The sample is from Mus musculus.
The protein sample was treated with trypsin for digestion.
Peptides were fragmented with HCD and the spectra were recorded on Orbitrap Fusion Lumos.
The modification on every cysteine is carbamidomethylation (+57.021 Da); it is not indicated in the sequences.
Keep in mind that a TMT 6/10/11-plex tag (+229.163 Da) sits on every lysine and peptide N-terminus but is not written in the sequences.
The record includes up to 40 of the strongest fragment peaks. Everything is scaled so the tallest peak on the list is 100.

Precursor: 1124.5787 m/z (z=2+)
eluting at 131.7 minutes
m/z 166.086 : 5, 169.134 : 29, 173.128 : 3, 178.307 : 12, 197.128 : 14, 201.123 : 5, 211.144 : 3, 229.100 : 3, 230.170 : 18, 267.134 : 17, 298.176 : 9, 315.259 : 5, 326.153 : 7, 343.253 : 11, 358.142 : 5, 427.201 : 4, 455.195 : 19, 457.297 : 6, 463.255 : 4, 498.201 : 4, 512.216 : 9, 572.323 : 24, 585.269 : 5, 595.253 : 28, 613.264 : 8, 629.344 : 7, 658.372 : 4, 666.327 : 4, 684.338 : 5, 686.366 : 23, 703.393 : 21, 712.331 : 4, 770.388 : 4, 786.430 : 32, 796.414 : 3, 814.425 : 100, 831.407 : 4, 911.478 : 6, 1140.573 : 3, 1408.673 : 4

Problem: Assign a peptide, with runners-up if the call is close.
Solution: INDGGQPPMEGTVFLPVTF (firm)

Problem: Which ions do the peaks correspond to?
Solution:
166.086 → y1
169.134 → int PV-CO
173.128 → int TV-CO
197.128 → int PV
201.123 → int TV
211.144 → int LP
229.100 → int PM
230.170 → whole tag
267.134 → y2
298.176 → int PVT
315.259 → a1
326.153 → int PPM
343.253 → b1
358.142 → int PME
455.195 → int PPME
457.297 → b2
463.255 → y4
512.216 → int PPMEG
572.323 → b3
613.264 → int PPMEGT
629.344 → b4
658.372 → a5
686.366 → b5
786.430 → a6
796.414 → b6-H2O
814.425 → b6
911.478 → b7
1408.673 → b12-H2O

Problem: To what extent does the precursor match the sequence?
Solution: The error is -0.9 ppm relative to the theoretical m/z of 1124.5797.